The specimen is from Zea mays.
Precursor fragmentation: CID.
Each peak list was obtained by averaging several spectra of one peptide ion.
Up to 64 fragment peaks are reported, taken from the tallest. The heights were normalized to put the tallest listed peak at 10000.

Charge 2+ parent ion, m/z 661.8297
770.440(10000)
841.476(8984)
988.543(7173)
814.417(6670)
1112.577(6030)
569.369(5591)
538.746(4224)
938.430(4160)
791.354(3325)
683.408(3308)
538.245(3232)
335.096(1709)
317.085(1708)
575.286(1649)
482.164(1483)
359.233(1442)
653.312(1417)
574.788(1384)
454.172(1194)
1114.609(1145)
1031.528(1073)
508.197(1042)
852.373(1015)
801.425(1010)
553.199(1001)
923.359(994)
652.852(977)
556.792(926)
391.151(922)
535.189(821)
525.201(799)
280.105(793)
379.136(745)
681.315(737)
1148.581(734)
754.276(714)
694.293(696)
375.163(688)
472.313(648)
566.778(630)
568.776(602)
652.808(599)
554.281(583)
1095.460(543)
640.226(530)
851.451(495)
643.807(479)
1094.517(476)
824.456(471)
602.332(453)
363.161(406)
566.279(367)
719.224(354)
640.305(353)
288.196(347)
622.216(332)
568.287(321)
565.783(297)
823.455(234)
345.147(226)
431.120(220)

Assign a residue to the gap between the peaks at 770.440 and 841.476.
The gap equals 71.036 and corresponds to alanine (A), which has a residue mass of 71.037.

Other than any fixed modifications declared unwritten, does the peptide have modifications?
Yes, report carbamidomethylation on C3.

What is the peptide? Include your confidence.
  SSC[+57.0215]FASNPIALR (confidence 0.99)

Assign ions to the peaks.
y2 +LR (288.196), y3 +A (359.233), y4 +I (472.313), y5 +P (569.369), y6 +N (683.408), y7 +S (770.440), y8 +A (841.476), y9 +F (988.543), y10 +C[+57.0215] (1148.581), y10++ (574.788), b3 +SSC[+57.0215] (335.096), b4 +F (482.164), b5 +A (553.199), b6 +S (640.226), b7 +N (754.276), y8-H2O (823.455), y8-NH3 (824.456), y10-H2O++ (565.783), y10-NH3++ (566.279), b3-H2O (317.085), b5-H2O (535.189), b6-H2O (622.216), a4 (454.172), a5 (525.201), precursor-H2O++ (652.808), precursor-NH3++ (653.312), internal C[+57.0215]FA (379.136), y10++ iso1 (575.286)

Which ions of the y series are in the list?
y2, y3, y4, y5, y6, y7, y8, y9 and y10.

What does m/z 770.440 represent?
The peak at m/z 770.440 is y7: the last 7 residues (SNPIALR), charge 1+.